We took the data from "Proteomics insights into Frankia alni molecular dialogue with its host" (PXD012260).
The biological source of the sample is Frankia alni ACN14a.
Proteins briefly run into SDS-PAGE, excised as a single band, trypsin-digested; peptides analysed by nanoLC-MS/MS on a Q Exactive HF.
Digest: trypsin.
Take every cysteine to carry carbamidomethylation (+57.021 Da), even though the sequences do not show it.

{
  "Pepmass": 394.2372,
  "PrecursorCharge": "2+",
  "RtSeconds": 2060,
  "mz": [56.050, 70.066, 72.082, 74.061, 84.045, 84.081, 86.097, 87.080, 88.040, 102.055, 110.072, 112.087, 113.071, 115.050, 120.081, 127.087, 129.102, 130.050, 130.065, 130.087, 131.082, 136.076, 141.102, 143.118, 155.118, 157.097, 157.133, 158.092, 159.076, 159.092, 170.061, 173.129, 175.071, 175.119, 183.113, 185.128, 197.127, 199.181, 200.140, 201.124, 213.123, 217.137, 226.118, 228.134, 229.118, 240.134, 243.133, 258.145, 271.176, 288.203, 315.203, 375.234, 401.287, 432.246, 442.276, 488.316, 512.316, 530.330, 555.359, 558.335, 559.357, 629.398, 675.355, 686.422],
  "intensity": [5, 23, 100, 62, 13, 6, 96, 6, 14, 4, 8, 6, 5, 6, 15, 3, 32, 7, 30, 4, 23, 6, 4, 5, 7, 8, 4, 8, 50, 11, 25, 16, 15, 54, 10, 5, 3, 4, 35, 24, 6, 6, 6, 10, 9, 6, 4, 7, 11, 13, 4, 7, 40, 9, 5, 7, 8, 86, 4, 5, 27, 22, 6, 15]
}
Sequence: TGVELLR, 99%
PTMs: none | Molecular formula: C34H62N10O11 | Calculated mass: 786.4600 Da | Matched intensity: 65% | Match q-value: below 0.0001 | From protein: Transcriptional regulator (FRAAL2813, Q0RLZ6) | Taxon: Frankia alni | Neutral mass: 786.460 Da
Assignments:
- 72.082: immonium V
- 74.061: a1
- 84.045: immonium E-H2O
- 86.097: immonium L/I
- 102.055: immonium E
- 112.087: immonium R-NH3
- 129.102: internal GV-CO
- 131.082: a2
- 157.097: internal GV
- 158.092: y1-NH3
- 159.076: b2
- 175.119: y1
- 201.124: internal VE-CO
- 229.118: internal VE
- 240.134: b3-H2O
- 243.133: internal EL
- 258.145: b3
- 271.176: y2-NH3
- 288.203: y2
- 315.203: y5 2+
- 401.287: y3
- 512.316: y4-H2O
- 530.330: y4
- 629.398: y5
- 686.422: y6